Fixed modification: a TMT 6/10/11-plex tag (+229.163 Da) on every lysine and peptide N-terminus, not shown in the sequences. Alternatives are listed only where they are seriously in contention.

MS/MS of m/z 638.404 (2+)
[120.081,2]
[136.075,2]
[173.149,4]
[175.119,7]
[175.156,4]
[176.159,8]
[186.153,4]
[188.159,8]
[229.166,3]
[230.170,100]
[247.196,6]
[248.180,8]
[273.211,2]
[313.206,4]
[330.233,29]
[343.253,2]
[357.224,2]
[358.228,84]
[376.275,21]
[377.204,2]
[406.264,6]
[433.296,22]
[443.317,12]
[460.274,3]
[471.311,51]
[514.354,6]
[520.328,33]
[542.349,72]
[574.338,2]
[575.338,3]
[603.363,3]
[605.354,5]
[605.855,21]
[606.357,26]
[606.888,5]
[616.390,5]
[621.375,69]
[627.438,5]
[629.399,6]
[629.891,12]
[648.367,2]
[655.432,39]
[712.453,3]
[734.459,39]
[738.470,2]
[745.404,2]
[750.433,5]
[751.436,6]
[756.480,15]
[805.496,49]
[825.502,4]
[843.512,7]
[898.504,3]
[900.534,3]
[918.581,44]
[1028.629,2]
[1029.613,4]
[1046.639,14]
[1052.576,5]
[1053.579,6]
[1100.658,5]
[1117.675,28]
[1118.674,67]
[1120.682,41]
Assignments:
intact tag	230.170
a1	330.233
b1	358.228
y1	376.275
y2	433.296
a2	443.317
b2	471.311
a3	514.354
y3	520.328
b3	542.349
y4-H2O	603.363
y4	621.375
a4	627.438
prec-H2O++	629.399
prec-NH3++	629.891
b4	655.432
y5	734.459
b5-H2O	738.470
b5	756.480
y6	805.496
b6-H2O	825.502
b6	843.512
b7	900.534
y7	918.581
Proposed peptides:
- QLAITSGK, near certain
Molecular formula: C51[13C]8H104N12[15N]2O16
Calculated monoisotopic mass: 1274.7964 Da
Matched intensity: 68%
Backbone bonds with an ion: 7 of 7
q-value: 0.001
Stretches of unproven order: none

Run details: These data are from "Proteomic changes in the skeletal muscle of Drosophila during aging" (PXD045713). Species sampled: Drosophila melanogaster. The sample: run type: fraction series; strain: w1118; material: thorax (skeletal muscle), male; mixed conditions: age 1 week and 8 weeks; fraction: 3. For digestion, trypsin was used. Mass spectrometer Orbitrap Fusion, fragmentation HCD.